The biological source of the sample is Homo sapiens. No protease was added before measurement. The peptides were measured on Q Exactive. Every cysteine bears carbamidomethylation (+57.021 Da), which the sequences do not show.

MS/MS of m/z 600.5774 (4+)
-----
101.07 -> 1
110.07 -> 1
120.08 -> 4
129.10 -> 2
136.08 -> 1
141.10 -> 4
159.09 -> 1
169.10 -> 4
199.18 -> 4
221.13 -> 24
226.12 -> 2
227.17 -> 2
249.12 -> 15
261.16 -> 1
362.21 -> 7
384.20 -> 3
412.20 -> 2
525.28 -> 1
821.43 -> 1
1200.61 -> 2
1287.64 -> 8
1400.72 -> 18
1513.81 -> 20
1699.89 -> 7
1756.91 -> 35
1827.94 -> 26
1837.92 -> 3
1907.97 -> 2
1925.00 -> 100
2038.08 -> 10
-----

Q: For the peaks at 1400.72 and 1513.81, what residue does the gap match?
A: The gap equals 113.09 and corresponds to leucine or isoleucine (L/I), which has a residue mass of 113.08.

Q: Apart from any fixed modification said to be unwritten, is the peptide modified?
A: No, nothing to report.

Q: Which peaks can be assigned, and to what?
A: 110.07 = imm(H), 120.08 = imm(F), 136.08 = imm(Y), 141.10 = PA-CO internal, 159.09 = imm(W), 169.10 = PA internal, 199.18 = LL-CO internal, 221.13 = a(2)+, 226.12 = PAG internal, 227.17 = LL internal, 249.12 = b(2)+, 261.16 = FL internal, 362.21 = b(3)+, 412.20 = PAGW internal, 525.28 = PAGWI internal, 821.43 = y(6)+, 1200.61 = y(9)+, 1287.64 = y(10)+, 1400.72 = y(11)+, 1513.81 = y(12)+, 1699.89 = y(13)+, 1756.91 = y(14)+, 1827.94 = y(15)+, 1907.97 = y(16)-NH3+, 1925.00 = y(16)+, 2038.08 = y(17)+

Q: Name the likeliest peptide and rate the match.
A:
  TFLLPAGWILSHLETYRRPE | 99%